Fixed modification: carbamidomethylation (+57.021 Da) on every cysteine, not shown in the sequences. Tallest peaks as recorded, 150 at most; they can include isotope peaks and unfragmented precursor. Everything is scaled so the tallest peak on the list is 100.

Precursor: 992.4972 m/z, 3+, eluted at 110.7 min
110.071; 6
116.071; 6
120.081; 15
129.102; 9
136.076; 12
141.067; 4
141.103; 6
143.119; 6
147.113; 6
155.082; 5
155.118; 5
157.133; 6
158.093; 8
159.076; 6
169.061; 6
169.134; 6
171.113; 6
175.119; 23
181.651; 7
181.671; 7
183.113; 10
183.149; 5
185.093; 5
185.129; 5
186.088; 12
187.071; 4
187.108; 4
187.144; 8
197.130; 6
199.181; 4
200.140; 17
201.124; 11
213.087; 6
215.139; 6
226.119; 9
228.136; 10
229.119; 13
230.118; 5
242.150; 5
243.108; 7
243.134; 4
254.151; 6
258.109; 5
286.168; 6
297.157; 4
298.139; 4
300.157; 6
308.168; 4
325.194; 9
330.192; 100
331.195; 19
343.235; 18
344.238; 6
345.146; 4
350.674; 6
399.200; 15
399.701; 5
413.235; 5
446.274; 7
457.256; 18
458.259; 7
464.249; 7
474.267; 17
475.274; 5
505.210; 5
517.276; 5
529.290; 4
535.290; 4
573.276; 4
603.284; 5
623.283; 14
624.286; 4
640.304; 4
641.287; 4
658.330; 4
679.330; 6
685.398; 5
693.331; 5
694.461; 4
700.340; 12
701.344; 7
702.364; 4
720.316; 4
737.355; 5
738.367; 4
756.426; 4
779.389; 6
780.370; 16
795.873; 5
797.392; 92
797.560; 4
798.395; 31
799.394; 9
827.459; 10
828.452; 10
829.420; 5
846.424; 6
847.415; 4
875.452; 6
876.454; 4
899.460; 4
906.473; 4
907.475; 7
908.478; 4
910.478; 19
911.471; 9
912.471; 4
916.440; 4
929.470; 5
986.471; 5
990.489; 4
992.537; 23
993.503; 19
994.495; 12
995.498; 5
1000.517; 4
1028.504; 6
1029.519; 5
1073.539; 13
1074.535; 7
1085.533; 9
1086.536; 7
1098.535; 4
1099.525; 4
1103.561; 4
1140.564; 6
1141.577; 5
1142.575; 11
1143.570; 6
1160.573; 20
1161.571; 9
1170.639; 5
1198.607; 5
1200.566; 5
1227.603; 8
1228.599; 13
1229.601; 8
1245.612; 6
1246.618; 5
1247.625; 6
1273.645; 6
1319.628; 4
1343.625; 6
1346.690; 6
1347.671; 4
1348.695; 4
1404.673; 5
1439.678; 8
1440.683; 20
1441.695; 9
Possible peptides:
1. NAGFDPARPTAFSAEGLLSYLPPQGQDR, probability 90%
Elemental formula: C132H199N37O42 | Theoretical neutral mass: 2974.4573 Da | Intensity explained: 33% | Cleavages seen: 13 of 27 | Protein: Putative S-adenosyl-L-methionine-dependent methyltransferase Rv3399 (Rv3399, P9WFH1) | Position in protein: 211-238 | Organism: Mycobacterium tuberculosis | Neutral mass: 2974.470 Da | Residues the ladder does not order: N1-A2, F4-D5, P6-A11, S13-L17, Q24-D27
Peaks accounted for:
imm. F 120.08
imm. Y 136.08
a2 158.09
b2-NH3 169.06
y1 175.12
b2 186.09
b3 243.11
int. AEG 258.11
int. EGL 300.16
y6(2+) 350.67
y7(2+) 399.20
y7(2+) M+1 399.70
b5 505.21
y5 603.28
int. PPQGQD 623.28
int. PPQGQD M+1 624.29
b14-H2O(2+) 693.33
y6 700.34
y6 M+1 701.34
y7-H2O 779.39
y7-NH3 780.37
y7 797.39
y7 M+1 798.40
y7 M+2 799.39
b18-H2O(2+) 899.46
y8 910.48
y9 1073.54
y9 M+1 1074.54
b11 1098.54
y10 1160.57
y10 M+1 1161.57
b12-H2O 1227.60
b12 1245.61
b12 M+1 1246.62
b12 M+2 1247.63
y11 1273.65
Looks chimeric with: LDVTDPDSFSGFLDAVER/2 at m/z 991.97, with b2 229.12, y4 474.27, y8 906.47, y9 993.50, y10 1140.56, y13 1439.68

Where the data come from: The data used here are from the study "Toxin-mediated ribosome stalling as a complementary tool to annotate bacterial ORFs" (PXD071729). Species: Mycobacterium tuberculosis H37Rv. Digestion enzyme: trypsin. Instrument for these spectra: Orbitrap Eclipse.